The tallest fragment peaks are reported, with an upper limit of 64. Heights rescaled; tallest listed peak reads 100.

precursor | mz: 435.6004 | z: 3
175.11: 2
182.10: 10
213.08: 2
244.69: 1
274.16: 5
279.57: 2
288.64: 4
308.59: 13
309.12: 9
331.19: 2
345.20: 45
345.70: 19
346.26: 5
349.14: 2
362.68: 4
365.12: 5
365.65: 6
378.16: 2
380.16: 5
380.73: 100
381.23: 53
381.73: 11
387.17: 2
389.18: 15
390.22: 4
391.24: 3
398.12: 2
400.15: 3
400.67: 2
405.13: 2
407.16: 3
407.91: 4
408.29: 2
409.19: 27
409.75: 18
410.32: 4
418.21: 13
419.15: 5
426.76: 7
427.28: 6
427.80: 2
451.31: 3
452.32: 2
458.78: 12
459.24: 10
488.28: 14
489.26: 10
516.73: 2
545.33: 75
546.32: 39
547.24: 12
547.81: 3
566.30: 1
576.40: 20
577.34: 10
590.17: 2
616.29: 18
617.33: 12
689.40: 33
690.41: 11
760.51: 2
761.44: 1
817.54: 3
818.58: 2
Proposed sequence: [TMTpro]-VTALAGVDVR
Probability correct: 99%
Modified residues: a TMTpro tag on the N-terminus | Elemental formula: C51[13C]7H102N14[15N]2O17 | Precursor error: +0.7 ppm | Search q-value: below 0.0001 | Protein: Methionine ABC transporter ATP-binding protein (KY5_0644, A0A291Q248) | Taxon: Streptomyces formicae | Order taken from the database: T2-A3
Ions assigned: {"y_1": 175.11, "y_2": 274.16, "y_3": 389.18, "y_4": 488.28, "y_5": 545.33, "y_6": 616.29, "y_6^2+": 308.59, "y_7^2+": 365.12, "y_9^2+": 451.31, "b_3": 576.40, "b_4": 689.40, "b_4^2+": 345.20, "b_5": 760.51, "b_5^2+": 380.73, "b_6": 817.54, "b_6^2+": 409.19, "b_7^2+": 458.78, "y_3 isotope": 390.22, "b_3 isotope": 577.34, "b_4 isotope": 690.41}

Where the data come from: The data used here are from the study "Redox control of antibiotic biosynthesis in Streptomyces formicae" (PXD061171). Sample: Streptomyces formicae. Sample details: material: whole-cell biomass; medium: SFM agar; time: 5 days growth. Digest: trypsin. Acquisition: CID on Orbitrap Eclipse. Expect fragment mass errors of up to 0.5 m/z.